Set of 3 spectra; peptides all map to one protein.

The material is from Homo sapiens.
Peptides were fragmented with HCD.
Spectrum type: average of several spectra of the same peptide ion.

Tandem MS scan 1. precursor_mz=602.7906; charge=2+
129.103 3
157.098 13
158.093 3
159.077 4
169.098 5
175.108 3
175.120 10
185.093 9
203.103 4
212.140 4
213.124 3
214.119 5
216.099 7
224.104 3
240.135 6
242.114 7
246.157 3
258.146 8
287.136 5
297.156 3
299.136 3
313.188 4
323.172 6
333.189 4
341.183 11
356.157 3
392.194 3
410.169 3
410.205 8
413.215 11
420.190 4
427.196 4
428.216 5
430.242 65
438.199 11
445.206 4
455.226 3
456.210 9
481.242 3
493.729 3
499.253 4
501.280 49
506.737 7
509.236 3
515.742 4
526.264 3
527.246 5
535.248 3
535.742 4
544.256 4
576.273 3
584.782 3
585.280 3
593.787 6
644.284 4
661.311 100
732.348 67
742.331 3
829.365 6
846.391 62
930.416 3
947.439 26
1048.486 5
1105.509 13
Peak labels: {"175.120": "y1 +R", "246.157": "y2 +A", "333.189": "y3 +S", "430.242": "y4 +P", "501.280": "y5 +A", "661.311": "y6 +C[+57.0215]", "732.348": "y7 +A", "846.391": "y8 +N", "947.439": "y9 +T", "1048.486": "y10 +T", "1105.509": "y11 +G", "157.098": "b2 +VG", "258.146": "b3 +T", "158.093": "y1-NH3", "413.215": "y4-NH3", "644.284": "y6-NH3", "829.365": "y8-NH3", "930.416": "y9-NH3", "515.742": "y10-H2O^2", "240.135": "b3-H2O", "341.183": "b4-H2O", "455.226": "b5-H2O", "456.210": "b5-NH3", "526.264": "b6-H2O", "527.246": "b6-NH3", "129.103": "a2", "593.787": "parent-H2O^2", "159.077": "int. GT", "169.098": "int. AP", "175.108": "int. TT-CO", "185.093": "int. PS", "203.103": "int. TT", "216.099": "int. TN", "287.136": "int. TNA"}
Possible identities:
* VGTTNAC[+57.0215]APSAR 99%

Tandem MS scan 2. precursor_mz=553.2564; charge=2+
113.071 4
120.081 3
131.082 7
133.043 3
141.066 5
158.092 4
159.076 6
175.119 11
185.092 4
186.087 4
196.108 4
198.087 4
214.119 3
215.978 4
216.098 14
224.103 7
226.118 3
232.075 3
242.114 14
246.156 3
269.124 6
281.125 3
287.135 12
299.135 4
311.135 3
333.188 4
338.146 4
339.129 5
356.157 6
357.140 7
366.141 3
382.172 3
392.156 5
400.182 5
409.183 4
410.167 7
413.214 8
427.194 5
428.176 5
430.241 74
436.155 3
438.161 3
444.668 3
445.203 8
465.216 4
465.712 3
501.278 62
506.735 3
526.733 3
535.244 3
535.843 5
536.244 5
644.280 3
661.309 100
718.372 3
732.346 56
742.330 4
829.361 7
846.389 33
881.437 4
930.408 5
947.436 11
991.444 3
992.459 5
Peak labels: {"175.119": "y1 +R", "246.156": "y2 +A", "333.188": "y3 +S", "430.241": "y4 +P", "501.278": "y5 +A", "661.309": "y6 +C[+57.0215]", "732.346": "y7 +A", "846.389": "y8 +N", "947.436": "y9 +T", "159.076": "b2 +GT", "445.203": "b5 +TNA", "158.092": "y1-NH3", "413.214": "y4-NH3", "644.280": "y6-NH3", "829.361": "y8-NH3", "930.408": "y9-NH3", "465.216": "y9-H2O^2", "465.712": "y9-NH3^2", "141.066": "b2-H2O", "242.114": "b3-H2O", "356.157": "b4-H2O", "357.140": "b4-NH3", "427.194": "b5-H2O", "428.176": "b5-NH3", "131.082": "a2", "185.092": "int. PS", "186.087": "int. NA", "198.087": "int. TN-H2O", "216.098": "int. TN", "232.075": "int. AC[+57.0215]", "269.124": "int. TNA-H2O", "287.135": "int. TNA", "133.043": "C(cam) immonium"}
Possible identities:
* GTTNAC[+57.0215]APSAR 99%

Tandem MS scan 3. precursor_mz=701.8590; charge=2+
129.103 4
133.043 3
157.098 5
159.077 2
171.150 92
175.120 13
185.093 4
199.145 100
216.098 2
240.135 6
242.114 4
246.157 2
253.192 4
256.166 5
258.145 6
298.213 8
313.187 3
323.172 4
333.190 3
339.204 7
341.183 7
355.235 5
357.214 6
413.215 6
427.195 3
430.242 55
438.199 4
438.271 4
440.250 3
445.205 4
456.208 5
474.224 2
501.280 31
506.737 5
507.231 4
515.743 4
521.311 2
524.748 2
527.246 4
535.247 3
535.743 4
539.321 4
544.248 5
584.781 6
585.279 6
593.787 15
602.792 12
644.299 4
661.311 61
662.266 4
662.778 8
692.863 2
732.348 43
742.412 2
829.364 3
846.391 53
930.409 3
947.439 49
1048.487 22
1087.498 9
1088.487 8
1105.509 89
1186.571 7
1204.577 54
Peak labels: {"175.120": "y1 +R", "246.157": "y2 +A", "333.190": "y3 +S", "430.242": "y4 +P", "501.280": "y5 +A", "661.311": "y6 +C[+57.0215]", "732.348": "y7 +A", "846.391": "y8 +N", "947.439": "y9 +T", "474.224": "y9^2", "1048.487": "y10 +T", "524.748": "y10^2", "1105.509": "y11 +G", "1204.577": "y12 +V", "602.792": "y12^2", "199.145": "b2 +VV", "298.213": "b3 +V", "355.235": "b4 +G", "742.412": "b8", "413.215": "y4-NH3", "829.364": "y8-NH3", "930.409": "y9-NH3", "515.743": "y10-H2O^2", "1087.498": "y11-H2O", "1088.487": "y11-NH3", "544.248": "y11-H2O^2", "1186.571": "y12-H2O", "593.787": "y12-H2O^2", "438.271": "b5-H2O", "539.321": "b6-H2O", "171.150": "a2", "129.103": "int. VG-CO", "157.098": "int. VG", "159.077": "int. GT", "185.093": "int. PS", "216.098": "int. TN", "240.135": "int. VGT-H2O", "256.166": "int. VVG", "258.145": "int. VGT", "357.214": "int. VVGT", "133.043": "C(cam) immonium"}
Possible identities:
* VVVGTTNAC[+57.0215]APSAR 99%

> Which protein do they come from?
Keratin, type II cuticular Hb6 (KRT86, O43790).

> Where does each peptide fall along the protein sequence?
VVVGTTNACAPSAR (462-475), VGTTNACAPSAR (464-475), GTTNACAPSAR (465-475).

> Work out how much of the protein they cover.
14/486 residues (3%).